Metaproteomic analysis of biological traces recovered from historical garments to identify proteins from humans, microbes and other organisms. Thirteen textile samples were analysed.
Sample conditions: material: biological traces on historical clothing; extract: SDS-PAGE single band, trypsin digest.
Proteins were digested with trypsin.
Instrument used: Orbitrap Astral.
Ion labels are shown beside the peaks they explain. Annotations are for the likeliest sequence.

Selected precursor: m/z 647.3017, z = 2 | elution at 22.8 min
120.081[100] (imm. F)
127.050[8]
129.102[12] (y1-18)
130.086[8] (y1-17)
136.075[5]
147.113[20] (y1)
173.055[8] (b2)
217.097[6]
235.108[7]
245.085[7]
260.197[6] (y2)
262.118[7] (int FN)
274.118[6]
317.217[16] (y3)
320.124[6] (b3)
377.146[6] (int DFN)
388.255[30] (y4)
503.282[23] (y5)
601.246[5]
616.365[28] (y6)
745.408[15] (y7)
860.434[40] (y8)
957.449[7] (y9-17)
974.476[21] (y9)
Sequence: GDFNDEIDAGIK (prob. 50%) / GDFNDEIDAGLK (prob. 50%)
Measured neutral mass: 1292.589 Da